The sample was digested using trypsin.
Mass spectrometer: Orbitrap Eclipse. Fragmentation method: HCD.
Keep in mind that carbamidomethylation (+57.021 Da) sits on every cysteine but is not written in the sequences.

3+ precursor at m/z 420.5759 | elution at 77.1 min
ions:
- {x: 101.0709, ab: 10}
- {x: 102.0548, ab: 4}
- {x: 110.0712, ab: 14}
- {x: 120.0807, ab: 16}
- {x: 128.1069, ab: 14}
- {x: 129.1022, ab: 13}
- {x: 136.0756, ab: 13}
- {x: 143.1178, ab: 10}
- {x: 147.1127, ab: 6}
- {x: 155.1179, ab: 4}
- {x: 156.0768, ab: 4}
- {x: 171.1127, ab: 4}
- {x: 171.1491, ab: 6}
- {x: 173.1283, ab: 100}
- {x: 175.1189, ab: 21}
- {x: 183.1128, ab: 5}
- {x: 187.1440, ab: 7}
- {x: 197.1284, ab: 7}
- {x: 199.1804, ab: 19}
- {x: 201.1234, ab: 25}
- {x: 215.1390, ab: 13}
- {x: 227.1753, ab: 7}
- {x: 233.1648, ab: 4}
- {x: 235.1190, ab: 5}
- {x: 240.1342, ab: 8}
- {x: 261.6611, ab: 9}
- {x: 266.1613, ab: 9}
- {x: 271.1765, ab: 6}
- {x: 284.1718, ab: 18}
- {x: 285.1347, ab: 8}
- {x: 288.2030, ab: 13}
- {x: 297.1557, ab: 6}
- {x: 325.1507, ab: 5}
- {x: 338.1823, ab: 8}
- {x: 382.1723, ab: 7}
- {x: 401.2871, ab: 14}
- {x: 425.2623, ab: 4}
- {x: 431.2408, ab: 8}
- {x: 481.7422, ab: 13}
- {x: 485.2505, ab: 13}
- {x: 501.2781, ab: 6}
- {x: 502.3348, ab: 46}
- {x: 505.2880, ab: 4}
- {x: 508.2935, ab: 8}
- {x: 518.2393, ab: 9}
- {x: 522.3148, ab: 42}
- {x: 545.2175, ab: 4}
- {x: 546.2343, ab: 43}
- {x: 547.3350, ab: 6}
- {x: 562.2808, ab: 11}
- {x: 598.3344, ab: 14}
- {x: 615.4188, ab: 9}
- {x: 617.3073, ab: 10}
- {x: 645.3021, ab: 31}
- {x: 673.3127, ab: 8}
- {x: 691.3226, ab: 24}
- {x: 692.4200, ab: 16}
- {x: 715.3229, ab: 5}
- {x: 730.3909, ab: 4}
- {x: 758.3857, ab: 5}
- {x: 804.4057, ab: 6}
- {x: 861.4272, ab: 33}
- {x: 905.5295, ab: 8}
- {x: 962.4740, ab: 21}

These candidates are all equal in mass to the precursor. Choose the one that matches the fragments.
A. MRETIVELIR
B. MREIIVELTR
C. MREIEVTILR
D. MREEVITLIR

It's D: MREEVITLIR.

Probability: 0.99
Ions assigned: 175.1189 -> y1; 288.2030 -> y2; 401.2871 -> y3; 502.3348 -> y4; 615.4188 -> y5; 546.2343 -> b4; 645.3021 -> b5; 758.3857 -> b6; 271.1765 -> y2-NH3; 518.2393 -> a4; 617.3073 -> a5; 730.3909 -> a6; 102.0548 -> Imm-E
Probable co-eluting peptide: TVVTGIEMFHK (3+), giving 147.1127 -> y1; 201.1234 -> b2; 284.1718 -> y2; 431.2408 -> y3; 562.2808 -> y4; 691.3226 -> y5; 804.4057 -> y6; 861.4272 -> y7; 962.4740 -> y8